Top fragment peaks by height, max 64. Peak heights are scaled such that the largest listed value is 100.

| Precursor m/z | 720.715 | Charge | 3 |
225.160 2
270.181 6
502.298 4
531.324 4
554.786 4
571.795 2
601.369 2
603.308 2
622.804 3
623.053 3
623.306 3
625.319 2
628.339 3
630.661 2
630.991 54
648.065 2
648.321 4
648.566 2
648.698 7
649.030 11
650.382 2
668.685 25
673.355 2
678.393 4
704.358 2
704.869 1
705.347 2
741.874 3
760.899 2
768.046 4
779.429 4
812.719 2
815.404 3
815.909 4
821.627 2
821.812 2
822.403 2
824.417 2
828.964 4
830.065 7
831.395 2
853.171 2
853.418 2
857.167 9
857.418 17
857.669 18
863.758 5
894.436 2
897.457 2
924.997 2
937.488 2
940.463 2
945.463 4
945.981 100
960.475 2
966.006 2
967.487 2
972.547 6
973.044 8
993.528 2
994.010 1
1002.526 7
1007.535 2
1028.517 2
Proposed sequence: GVIPSWLDVQ[+0.9840]KEQ[+0.9840]FSAVVR
Match probability: 0.95
Elemental formula: C99H154N24O30; Matched intensity: 55%; Measured neutral mass: 2159.123 Da; Order taken from the database: G1-V2, S5-W6, D8-Q13, S15-A16, V17-R19
Fragment annotation:
b3	270.181
y5	531.324
y16^3	630.991
y17^3	668.685
y6	678.393
y12^2	704.358
b13^2	741.874
y13^2	760.899
b14^2	815.404
b14^2+i	815.909
b16^2	894.436
y15^2	897.457
y16^2	945.981
y17-17^2	994.010
y17^2	1002.526

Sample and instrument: The sample: organism: acid mine drainage microbial community; material: biofilm; time: time point 0; setting: laboratory bioreactor, 40 °C, aerobic. Proteolysis was carried out with trypsin. Recorded with CID fragmentation (instrument: LTQ Orbitrap Velos).